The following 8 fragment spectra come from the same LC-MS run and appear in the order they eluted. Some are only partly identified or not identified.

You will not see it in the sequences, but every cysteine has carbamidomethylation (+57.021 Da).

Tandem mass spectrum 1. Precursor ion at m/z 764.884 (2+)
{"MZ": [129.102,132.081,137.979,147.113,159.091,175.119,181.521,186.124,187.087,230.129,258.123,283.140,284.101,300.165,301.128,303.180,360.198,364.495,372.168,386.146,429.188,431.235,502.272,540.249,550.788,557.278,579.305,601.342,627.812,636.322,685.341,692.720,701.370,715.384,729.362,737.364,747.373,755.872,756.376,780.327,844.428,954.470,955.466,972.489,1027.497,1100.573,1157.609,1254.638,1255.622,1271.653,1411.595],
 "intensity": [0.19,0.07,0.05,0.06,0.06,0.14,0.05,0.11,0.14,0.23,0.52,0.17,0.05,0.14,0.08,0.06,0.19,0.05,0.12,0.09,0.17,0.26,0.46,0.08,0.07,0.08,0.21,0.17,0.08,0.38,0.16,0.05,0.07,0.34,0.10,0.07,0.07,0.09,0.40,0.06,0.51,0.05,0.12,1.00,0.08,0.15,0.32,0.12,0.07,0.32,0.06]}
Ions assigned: 159.091 = imm(W) | 175.119 = y(1) | 186.124 = int GK | 230.129 = a(2) | 258.123 = b(2) | 300.165 = int NGK | 301.128 = int WN | 303.180 = y(2) | 360.198 = y(3) | 372.168 = b(3) | 429.188 = b(4) | 431.235 = y(4) | 502.272 = y(5) | 540.249 = b(5)-NH3 | 550.788 = y(10)++ | 557.278 = b(5) | 579.305 = y(11)++ | 601.342 = y(6) | 627.812 = y(12)-NH3++ | 636.322 = y(12)++ | 685.341 = b(6) | 715.384 = y(7) | 729.362 = y(13)++ | 755.872 = prec-H2O++ | 756.376 = prec-NH3++ | 844.428 = y(8) | 954.470 = y(9)-H2O | 955.466 = y(9)-NH3 | 972.489 = y(9) | 1027.497 = b(9) | 1100.573 = y(10) | 1157.609 = y(11) | 1271.653 = y(12)
Rank 1: AWNGKQENVAAGQR (near certain)
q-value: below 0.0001
Neutral mass: 1527.753 Da

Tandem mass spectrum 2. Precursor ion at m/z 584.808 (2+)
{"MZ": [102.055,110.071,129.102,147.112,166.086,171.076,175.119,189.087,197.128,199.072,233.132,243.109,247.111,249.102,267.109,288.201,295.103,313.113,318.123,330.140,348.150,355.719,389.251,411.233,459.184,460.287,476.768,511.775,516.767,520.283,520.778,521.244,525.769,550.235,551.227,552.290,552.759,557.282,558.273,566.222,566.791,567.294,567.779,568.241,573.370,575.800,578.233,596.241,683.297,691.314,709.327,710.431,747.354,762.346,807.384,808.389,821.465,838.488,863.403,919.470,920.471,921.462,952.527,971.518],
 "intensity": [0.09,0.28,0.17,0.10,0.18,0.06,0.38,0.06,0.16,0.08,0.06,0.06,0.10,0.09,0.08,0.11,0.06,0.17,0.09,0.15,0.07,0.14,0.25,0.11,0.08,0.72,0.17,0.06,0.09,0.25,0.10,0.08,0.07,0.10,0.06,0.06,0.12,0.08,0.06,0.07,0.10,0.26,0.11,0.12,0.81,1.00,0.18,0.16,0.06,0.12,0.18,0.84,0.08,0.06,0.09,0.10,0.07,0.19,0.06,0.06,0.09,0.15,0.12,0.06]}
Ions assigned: 102.055 = a(1) | 110.071 = imm(H) | 175.119 = y(1) | 189.087 = a(2) | 199.072 = b(2)-H2O | 243.109 = int NQ | 288.201 = y(2) | 313.113 = b(3)-H2O | 330.140 = int SNQ | 355.719 = y(6)++ | 389.251 = y(3) | 411.233 = y(7)-NH3++ | 459.184 = b(4) | 460.287 = y(4) | 476.768 = y(8)++ | 511.775 = y(9)-NH3++ | 520.283 = y(9)++ | 573.370 = y(5) | 575.800 = prec-H2O++ | 578.233 = b(5)-H2O | 596.241 = b(5) | 691.314 = b(6)-H2O | 709.327 = b(6) | 710.431 = y(6) | 762.346 = b(7)-H2O | 821.465 = y(7)-NH3 | 838.488 = y(7) | 863.403 = b(8)-H2O | 952.527 = y(8)
Rank 1: ESNQHLATLR (near certain)
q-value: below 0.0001
Neutral mass: 1167.601 Da

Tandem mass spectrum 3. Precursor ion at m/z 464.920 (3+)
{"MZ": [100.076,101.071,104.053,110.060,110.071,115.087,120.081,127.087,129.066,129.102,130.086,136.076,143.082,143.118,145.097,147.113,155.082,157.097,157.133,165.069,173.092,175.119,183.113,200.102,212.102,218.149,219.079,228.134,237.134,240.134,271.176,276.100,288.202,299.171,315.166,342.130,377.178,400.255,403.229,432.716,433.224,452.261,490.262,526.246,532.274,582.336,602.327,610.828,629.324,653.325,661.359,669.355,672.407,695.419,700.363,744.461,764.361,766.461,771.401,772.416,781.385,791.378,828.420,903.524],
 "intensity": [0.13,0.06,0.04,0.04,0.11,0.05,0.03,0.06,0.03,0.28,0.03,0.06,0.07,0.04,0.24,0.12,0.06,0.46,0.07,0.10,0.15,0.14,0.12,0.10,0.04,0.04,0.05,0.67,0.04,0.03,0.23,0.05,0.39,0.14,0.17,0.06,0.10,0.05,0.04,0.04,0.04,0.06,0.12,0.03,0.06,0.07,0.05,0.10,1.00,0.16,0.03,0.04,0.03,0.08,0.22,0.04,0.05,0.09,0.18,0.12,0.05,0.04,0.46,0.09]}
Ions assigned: 104.053 = imm(M) | 110.071 = imm(H) | 129.102 = y(1)-H2O | 130.086 = y(1)-NH3 | 145.097 = a(2) | 147.113 = y(1) | 155.082 = b(2)-H2O | 173.092 = b(2) | 218.149 = y(2) | 452.261 = y(9)++ | 582.336 = y(6) | 610.828 = y(12)++ | 661.359 = y(13)++ | 695.419 = y(7) | 766.461 = y(8) | 903.524 = y(9)
Rank 1: ATSMVHAIGHGLAK (near certain)
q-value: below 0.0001
Neutral mass: 1391.738 Da
Likely interfering peptide: VGAAPEDIR (2+), giving 157.097 = b(2) | 175.119 = y(1) | 228.134 = b(3) | 288.202 = y(2) | 299.171 = b(4) | 403.229 = y(3) | 532.274 = y(4) | 629.324 = y(5) | 700.363 = y(6) | 771.401 = y(7) | 828.420 = y(8)

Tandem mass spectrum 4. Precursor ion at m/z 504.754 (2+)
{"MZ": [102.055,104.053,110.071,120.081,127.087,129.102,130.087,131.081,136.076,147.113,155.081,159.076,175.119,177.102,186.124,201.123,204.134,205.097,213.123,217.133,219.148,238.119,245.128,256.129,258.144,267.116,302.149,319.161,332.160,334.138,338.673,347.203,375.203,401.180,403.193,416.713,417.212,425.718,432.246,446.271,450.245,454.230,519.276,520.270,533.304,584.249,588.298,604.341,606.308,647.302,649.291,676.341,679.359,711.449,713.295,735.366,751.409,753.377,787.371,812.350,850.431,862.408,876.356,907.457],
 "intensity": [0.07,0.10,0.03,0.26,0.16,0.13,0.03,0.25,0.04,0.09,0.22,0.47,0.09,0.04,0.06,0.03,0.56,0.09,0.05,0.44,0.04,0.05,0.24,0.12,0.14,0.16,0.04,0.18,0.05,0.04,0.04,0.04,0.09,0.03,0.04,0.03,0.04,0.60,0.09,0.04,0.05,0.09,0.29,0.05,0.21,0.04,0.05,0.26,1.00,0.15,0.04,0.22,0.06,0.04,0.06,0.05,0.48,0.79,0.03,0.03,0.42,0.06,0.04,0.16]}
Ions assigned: 120.081 = imm(F) | 127.087 = int GP-CO | 129.102 = y(1)-H2O | 130.087 = y(1)-NH3 | 131.081 = a(2) | 147.113 = y(1) | 155.081 = int GP | 159.076 = b(2) | 186.124 = y(2)-H2O | 201.123 = int SI | 204.134 = y(2) | 217.133 = int PF-CO | 238.119 = b(3)-H2O | 245.128 = int PF | 256.129 = b(3) | 302.149 = int GPF | 319.161 = y(3) | 332.160 = int PFS | 375.203 = a(4) | 403.193 = b(4) | 416.713 = y(8)-H2O++ | 425.718 = y(8)++ | 432.246 = y(4) | 454.230 = y(9)++ | 519.276 = y(5) | 588.298 = y(6)-H2O | 606.308 = y(6) | 647.302 = int PFSSID | 735.366 = y(7)-H2O | 753.377 = y(7) | 850.431 = y(8) | 907.457 = y(9)
Rank 1: TGPFSSIDGK (near certain)
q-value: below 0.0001
Neutral mass: 1007.493 Da
Likely interfering peptide: TGVFASVATR (2+), giving 175.119 = y(1) | 258.144 = b(3) | 347.203 = y(3) | 446.271 = y(4) | 533.304 = y(5) | 604.341 = y(6) | 751.409 = y(7)

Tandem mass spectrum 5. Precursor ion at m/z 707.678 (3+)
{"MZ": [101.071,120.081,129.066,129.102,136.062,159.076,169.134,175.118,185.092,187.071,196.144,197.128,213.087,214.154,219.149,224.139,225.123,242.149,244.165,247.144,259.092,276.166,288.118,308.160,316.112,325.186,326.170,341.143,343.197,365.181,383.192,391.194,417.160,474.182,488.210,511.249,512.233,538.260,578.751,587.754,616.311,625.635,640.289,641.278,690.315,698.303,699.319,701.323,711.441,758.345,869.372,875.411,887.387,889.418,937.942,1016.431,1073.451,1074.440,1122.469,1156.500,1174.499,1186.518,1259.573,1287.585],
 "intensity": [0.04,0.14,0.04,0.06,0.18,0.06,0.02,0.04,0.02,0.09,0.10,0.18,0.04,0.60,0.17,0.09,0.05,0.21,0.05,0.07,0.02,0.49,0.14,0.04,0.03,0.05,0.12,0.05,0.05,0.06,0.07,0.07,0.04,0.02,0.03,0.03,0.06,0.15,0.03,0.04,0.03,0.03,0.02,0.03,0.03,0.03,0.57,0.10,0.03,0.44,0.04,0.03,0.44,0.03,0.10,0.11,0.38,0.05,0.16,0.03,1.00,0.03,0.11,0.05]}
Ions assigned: 101.071 = imm(Q) | 120.081 = imm(F) | 129.102 = y(1)-H2O | 219.149 = a(2) | 244.165 = y(2) | 247.144 = b(2) | 288.118 = int GTE | 316.112 = int DEA | 341.143 = int PDQ | 488.210 = int FPDQ | 616.311 = int PDQFK | 875.411 = y(9) | 889.418 = y(17)++ | 937.942 = y(18)++ | 1259.573 = y(13)
Rank 1: VFPDQFKPGTETGDEAASPK (very likely)
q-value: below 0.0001
Neutral mass: 2120.012 Da
Likely interfering peptide: QITGEEGYFDTR (2+), giving 175.118 = y(1) | 242.149 = b(2) | 276.166 = y(2) | 343.197 = b(3) | 391.194 = y(3) | 538.260 = y(4) | 701.323 = y(5) | 758.345 = y(6) | 887.387 = y(7) | 1016.431 = y(8) | 1073.451 = y(9) | 1174.499 = y(10) | 1287.585 = y(11)

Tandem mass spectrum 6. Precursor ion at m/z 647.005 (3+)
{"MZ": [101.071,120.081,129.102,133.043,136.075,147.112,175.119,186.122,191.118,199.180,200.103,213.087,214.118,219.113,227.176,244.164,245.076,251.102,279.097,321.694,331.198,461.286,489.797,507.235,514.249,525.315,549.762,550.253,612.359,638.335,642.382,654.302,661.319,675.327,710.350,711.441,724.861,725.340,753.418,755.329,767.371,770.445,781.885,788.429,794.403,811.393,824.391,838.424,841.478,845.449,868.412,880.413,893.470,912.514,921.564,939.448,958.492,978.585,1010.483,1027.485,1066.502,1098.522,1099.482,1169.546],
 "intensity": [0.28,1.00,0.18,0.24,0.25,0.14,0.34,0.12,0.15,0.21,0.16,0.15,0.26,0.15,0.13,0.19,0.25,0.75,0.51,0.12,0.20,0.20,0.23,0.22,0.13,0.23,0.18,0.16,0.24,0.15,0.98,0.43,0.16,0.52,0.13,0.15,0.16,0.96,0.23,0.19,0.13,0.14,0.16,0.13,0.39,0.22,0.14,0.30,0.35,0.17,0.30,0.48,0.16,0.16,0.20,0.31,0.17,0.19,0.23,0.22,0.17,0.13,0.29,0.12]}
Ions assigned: 101.071 = imm(Q) | 120.081 = imm(F) | 129.102 = y(1)-H2O | 147.112 = y(1) | 244.164 = y(2) | 321.694 = y(6)++ | 331.198 = y(3) | 514.249 = b(10)++ | 549.762 = b(11)++ | 642.382 = y(6) | 753.418 = y(7)-NH3 | 770.445 = y(7) | 841.478 = y(8) | 880.413 = b(9) | 912.514 = y(9) | 1027.485 = b(10) | 1098.522 = b(11) | 1169.546 = b(12)
Rank 1: GSVHLSSPDFAAQPTISPK (very likely)
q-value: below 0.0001
Neutral mass: 1937.993 Da
Likely interfering peptide: LGLHSSDTCQIAFNSMR (3+), giving 175.119 = y(1) | 507.235 = y(4) | 654.302 = y(5) | 710.350 = b(7) | 725.340 = y(6) | 811.393 = b(8) | 838.424 = y(7) | 1099.482 = b(10)

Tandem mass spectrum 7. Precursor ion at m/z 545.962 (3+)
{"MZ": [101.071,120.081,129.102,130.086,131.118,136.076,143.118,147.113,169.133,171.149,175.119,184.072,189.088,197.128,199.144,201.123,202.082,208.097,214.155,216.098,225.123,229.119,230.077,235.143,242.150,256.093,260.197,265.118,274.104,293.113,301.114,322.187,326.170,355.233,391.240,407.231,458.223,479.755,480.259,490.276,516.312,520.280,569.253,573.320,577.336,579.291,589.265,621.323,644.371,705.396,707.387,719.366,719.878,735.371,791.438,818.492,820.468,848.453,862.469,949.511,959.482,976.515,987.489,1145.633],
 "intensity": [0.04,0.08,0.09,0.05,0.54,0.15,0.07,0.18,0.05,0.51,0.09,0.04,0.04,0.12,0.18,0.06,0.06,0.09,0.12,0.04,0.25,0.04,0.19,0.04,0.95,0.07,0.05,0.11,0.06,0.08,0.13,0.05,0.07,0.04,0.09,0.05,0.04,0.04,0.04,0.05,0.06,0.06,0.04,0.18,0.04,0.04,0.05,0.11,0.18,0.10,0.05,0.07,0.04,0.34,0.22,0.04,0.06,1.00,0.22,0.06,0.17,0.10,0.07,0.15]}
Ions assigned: 101.071 = imm(Q) | 120.081 = imm(F) | 136.076 = imm(Y) | 171.149 = a(2) | 175.119 = y(1) | 199.144 = b(2) | 322.187 = y(2) | 573.320 = y(9)++ | 579.291 = y(4) | 707.387 = y(5) | 719.366 = y(11)++ | 820.468 = y(6) | 949.511 = y(7) | 1145.633 = y(9)
Rank 1: VVYEPVELKQEFR (near certain)
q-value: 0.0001
Neutral mass: 1634.864 Da
Likely interfering peptide: LQINTEMLK (2+), giving 147.113 = y(1) | 242.150 = b(2) | 260.197 = y(2) | 355.233 = b(3) | 391.240 = y(3) | 520.280 = y(4) | 735.371 = y(6) | 848.453 = y(7) | 976.515 = y(8)

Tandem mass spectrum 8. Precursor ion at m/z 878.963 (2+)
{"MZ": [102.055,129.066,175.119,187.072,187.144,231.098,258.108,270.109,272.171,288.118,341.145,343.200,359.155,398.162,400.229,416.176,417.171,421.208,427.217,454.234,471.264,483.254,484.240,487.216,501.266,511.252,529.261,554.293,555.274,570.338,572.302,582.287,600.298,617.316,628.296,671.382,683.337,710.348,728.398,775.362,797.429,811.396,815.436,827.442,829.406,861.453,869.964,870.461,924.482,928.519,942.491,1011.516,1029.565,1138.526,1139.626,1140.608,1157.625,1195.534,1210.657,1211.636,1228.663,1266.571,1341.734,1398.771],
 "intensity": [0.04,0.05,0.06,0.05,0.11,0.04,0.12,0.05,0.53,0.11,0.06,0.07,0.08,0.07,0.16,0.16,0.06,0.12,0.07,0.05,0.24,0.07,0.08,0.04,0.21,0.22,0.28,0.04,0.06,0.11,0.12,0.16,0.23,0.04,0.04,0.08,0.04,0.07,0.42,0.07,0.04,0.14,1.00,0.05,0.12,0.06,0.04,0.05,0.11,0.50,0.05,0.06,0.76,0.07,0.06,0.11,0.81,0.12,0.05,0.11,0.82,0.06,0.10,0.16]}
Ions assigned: 102.055 = imm(E) | 129.066 = b(2) | 175.119 = y(1) | 187.072 = int GE | 231.098 = int ET | 258.108 = b(3) | 270.109 = int GET-H2O | 272.171 = y(2) | 288.118 = int GET | 341.145 = b(4)-H2O | 343.200 = int QTI | 359.155 = b(4) | 398.162 = b(5)-H2O | 400.229 = y(3) | 416.176 = b(5) | 454.234 = y(4)-NH3 | 471.264 = y(4) | 501.266 = a(6) | 511.252 = b(6)-H2O | 529.261 = b(6) | 570.338 = y(5) | 572.302 = a(7) | 582.287 = b(7)-H2O | 600.298 = b(7) | 671.382 = y(6) | 710.348 = b(8)-H2O | 728.398 = y(7) | 797.429 = y(8)-H2O | 811.396 = b(9)-H2O | 815.436 = y(8) | 829.406 = b(9) | 869.964 = prec-H2O++ | 870.461 = prec-H2O++ isotope | 924.482 = b(10)-H2O | 928.519 = y(9) | 942.491 = b(10) | 1011.516 = b(11)-H2O | 1029.565 = y(10) | 1139.626 = y(11)-H2O | 1140.608 = y(11)-NH3 | 1157.625 = y(11) | 1210.657 = y(12)-H2O | 1211.636 = y(12)-NH3 | 1228.663 = y(12) | 1341.734 = y(13) | 1398.771 = y(14)
Rank 1: AGETGLAQTISGTVAQPR (likely); else AGETGIAQTISGTVAQPR (long shot)
Leucine and isoleucine cannot be told apart here.
Neutral mass: 1755.911 Da

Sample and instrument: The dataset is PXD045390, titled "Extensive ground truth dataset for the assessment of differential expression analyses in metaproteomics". A ground-truth metaproteomics dataset built to benchmark statistical methods for differential protein abundance. Six microbes were grown in biological quadruplicate under one or two conditions (temperature, light, medium, or closely related strains) and their peptides were mixed at defined ratios into three background matrices (mouse feces, sterile corn root, gnotobiotic mouse feces), giving 13 mixes of different complexity in quadruplicate; pure cultures were also measured. Digestion enzyme: trypsin. Instrument: Orbitrap Exploris 480, HCD.